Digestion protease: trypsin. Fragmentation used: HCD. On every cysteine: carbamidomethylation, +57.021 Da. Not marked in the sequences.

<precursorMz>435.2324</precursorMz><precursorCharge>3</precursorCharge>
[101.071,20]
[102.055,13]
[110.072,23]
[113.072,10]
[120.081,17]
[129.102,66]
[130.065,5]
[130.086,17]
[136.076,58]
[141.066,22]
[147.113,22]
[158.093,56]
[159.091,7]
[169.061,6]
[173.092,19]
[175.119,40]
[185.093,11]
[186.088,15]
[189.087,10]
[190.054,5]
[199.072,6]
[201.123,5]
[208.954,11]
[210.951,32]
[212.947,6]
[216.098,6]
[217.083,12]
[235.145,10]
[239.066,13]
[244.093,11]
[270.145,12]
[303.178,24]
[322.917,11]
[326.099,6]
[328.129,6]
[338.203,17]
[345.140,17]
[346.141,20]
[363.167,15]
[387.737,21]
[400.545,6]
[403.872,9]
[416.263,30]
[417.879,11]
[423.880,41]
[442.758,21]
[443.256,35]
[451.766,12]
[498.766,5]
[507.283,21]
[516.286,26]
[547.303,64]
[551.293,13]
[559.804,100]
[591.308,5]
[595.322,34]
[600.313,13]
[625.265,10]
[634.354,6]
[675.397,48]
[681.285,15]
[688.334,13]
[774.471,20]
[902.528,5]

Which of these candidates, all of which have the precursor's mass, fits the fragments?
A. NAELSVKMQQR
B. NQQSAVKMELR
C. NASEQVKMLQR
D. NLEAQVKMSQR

Candidate C.

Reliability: 99%
Matched peaks:
175.12	y1
303.18	y2
416.26	y3
547.30	y4
675.40	y5
338.20	y5++
774.47	y6
387.74	y6++
902.53	y7
451.77	y7++
516.29	y8++
559.80	y9++
595.32	y10++
186.09	b2
443.26	y7-NH3++
507.28	y8-H2O++
551.29	y9-NH3++
169.06	b2-NH3
158.09	a2
189.09	internal-SE-CO
199.07	internal-SE-H2O
217.08	internal-SE
345.14	internal-SEQ
101.07	Imm-Q
102.06	Imm-E